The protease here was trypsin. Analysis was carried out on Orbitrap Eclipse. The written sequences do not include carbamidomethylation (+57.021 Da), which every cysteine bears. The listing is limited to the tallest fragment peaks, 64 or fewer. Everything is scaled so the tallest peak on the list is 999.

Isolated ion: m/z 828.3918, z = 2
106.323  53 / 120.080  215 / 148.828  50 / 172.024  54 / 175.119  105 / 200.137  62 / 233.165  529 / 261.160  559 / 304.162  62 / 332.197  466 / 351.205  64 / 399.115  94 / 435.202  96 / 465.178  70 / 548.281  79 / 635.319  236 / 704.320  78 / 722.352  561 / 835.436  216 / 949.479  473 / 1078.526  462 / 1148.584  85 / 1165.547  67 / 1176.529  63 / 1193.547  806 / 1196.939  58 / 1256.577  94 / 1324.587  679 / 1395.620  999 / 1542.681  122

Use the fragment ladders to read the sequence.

Precursor (2+) at m/z 828.3918: neutral mass 1654.769 Da.

The y ions, taken from the C-terminus, build up from water plus a proton (19.018):
y1 175.119: +156.101 = R
y2 304.162: +129.043 = E
y3 435.202: +131.040 = M
y4 548.281: +113.079 = L/I
y5 635.319: +87.038 = S
y6 722.352: +87.033 = S
y7 835.436: +113.084 = L/I
y8 949.479: +114.043 = N
y9 1078.526: +129.047 = E
y10 1193.547: +115.021 = D
y11 1324.587: +131.040 = M
y12 1395.620: +71.033 = A
y13 1542.681: +147.061 = F
Subtracting the last y ion from MH+: 113.10 = L/I

b ions: N-terminus first, starting mass one proton (1.007):
b2 261.160: +260.153 = tentatively F + L/I, order unknown
b3 332.197: +71.037 = A

The matching peptide is IFAMDENLSSIMER; 1654.769 Da is its calculated mass. Note that the steps do not separate L from I.

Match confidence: 0.99
Assigned peaks:
120.080 F immonium
175.119 y1
233.165 a2
261.160 b2
304.162 y2
332.197 b3
435.202 y3
465.178 FAMD internal
548.281 y4
635.319 y5
722.352 y6
835.436 y7
949.479 y8
1078.526 y9
1176.529 y10-NH3
1193.547 y10
1324.587 y11
1395.620 y12
1542.681 y13